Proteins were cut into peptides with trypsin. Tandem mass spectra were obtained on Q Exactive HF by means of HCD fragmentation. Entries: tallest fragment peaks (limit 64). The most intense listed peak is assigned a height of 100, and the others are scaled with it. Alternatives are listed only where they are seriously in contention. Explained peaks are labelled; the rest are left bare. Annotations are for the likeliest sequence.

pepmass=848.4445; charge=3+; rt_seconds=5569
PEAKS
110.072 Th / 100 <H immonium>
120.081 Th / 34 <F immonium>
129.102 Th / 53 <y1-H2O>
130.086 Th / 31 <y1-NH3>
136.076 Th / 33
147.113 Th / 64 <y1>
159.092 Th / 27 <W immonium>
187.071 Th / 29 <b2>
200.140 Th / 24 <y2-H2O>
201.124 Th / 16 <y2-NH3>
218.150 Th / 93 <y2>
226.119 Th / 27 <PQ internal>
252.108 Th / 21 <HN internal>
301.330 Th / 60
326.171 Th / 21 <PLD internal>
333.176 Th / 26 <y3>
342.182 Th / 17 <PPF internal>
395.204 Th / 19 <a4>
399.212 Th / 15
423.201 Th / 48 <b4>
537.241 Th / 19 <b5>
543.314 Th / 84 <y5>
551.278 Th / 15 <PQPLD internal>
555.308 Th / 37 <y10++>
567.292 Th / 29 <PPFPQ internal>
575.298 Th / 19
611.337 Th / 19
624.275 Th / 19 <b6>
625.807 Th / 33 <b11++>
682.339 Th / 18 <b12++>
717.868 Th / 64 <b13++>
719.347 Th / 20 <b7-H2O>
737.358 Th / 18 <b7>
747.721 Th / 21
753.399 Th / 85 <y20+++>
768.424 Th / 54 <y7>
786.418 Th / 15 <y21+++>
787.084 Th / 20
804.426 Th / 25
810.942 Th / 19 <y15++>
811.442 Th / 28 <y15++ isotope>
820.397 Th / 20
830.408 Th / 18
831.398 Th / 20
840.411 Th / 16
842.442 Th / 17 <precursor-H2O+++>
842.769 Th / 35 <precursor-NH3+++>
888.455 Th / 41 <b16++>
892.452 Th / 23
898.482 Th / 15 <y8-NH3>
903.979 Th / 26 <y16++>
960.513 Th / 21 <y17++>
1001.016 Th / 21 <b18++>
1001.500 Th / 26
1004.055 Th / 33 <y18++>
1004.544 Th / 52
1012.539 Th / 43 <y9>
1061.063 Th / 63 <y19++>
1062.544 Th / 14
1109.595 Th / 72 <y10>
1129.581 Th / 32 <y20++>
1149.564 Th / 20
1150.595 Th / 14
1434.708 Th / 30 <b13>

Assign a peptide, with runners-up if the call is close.
DAVHNSLWGNRIAPPFPQPLDAK [0.99]